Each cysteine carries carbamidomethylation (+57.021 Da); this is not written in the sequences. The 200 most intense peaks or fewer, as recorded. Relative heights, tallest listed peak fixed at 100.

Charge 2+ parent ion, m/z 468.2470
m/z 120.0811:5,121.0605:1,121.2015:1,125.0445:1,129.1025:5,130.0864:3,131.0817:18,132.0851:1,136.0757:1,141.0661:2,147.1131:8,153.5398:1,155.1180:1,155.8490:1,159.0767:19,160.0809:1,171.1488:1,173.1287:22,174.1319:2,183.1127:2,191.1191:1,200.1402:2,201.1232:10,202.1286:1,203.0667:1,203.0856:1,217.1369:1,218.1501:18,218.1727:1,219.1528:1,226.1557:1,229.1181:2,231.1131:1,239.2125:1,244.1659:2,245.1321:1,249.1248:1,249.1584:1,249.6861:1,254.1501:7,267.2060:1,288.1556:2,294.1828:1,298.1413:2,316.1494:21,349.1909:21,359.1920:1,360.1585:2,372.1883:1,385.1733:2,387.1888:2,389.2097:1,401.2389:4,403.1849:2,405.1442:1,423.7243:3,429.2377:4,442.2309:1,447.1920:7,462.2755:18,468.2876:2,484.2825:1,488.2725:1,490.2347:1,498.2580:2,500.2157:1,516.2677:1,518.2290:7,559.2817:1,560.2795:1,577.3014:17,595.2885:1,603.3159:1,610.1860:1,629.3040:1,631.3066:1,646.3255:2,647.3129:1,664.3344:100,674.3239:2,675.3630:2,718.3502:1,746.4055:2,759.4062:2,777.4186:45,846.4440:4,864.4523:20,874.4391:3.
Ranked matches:
  ASLSDIMAK (confidence 0.99)
Modified residues: none
Chemical formula: C39H70N10O14S
Monoisotopic mass: 934.4794 Da
Error: +0.1 ppm
Matched intensity: 83%
Cleavage: one end was not made by the enzyme
Order not fixed by the main ion series: none
Peak annotations: 664.3344 y6, 777.4186 y7, 349.1909 y3, 316.1494 int LSD, 864.4523 y8, 159.0767 b2, 131.0817 a2, 218.1501 y2, 462.2755 y4, 577.3014 y5, 201.1232 y2-17, 147.1131 y1, 447.1920 int SDIM, 254.1501 b3-18, 129.1025 y1-18, 846.4440 y8-18, 429.2377 int LSDI, 423.7243 y8-18^2+, 130.0864 y1-17, 229.1181 int DI, 298.1413 int LSD-18, 646.3255 y6-18, 200.1402 y2-18, 360.1585 int DIM, 759.4062 y7-18, 403.1849 int SLSD, 244.1659 a3, 288.1556 int SLS, 141.0661 b2-18, 217.1369 int IM-28, 560.2795 y5-17, 389.2097 y7^2+, 245.1321 int IM, 359.1920 b4, 203.0667 int SD, 203.0856 int MA, 219.1528 y2 isotope, 647.3129 y6-17, 160.0809 b2 isotope, 718.3502 b7, 202.1286 y2-17 isotope, 132.0851 a2 isotope

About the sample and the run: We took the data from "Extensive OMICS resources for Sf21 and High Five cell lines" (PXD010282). The study covers Spodoptera frugiperda and Trichoplusia ni. Conditions of this sample: strain: High Five; material: cells; extract: tryptic peptides, high pH reversed-phase prefractionated; method: MaxQuant Andromeda peak list, HCD FTMS. Enzyme: trypsin. Charge deconvolution was applied to those fragments whose charge was readable.